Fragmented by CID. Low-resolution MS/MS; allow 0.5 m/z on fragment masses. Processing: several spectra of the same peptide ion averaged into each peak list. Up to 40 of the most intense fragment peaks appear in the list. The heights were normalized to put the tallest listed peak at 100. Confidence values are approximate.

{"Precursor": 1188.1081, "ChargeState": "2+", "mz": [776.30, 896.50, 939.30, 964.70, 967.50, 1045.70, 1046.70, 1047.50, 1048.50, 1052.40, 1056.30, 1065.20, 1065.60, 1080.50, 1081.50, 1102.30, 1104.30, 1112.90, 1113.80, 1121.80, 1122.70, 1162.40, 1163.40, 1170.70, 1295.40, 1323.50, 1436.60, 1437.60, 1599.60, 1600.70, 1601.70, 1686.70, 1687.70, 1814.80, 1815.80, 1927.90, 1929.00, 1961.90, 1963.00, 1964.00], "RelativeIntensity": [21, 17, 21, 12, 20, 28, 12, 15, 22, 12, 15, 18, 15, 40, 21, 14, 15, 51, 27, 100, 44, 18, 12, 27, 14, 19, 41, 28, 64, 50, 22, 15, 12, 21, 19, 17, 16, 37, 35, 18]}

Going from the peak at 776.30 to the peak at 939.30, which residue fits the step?
A difference of 163.00 is observed; it matches tyrosine (Y), residue mass 163.06.

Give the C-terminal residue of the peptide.
Aspartate, written D.

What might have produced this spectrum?
- ATLKPEGQAALDQLYSQLSNLD, 99%

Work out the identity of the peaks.
776.30 y7
896.50 b9
939.30 y8
967.50 b10
1045.70 y19++
1052.40 y9
1065.20 b20++
1080.50 b11
1081.50 b11 13C
1102.30 y20++
1121.80 b21++
1162.40 y10-H2O
1163.40 y10-H2O 13C
1295.40 y11
1323.50 b13
1436.60 b14
1437.60 b14 13C
1599.60 b15
1600.70 b15 13C
1686.70 b16
1687.70 b16 13C
1814.80 b17
1815.80 b17 13C
1927.90 b18
1929.00 b18 13C
1961.90 y18
1963.00 y18 13C

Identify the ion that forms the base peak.
The peak at m/z 1121.80 comes from b21++, that is, the first 21 residues (ATLKPEGQAALDQLYSQLSNL), charge 2+.

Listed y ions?
y7, y8, y9, y11, y18, y19 and y20.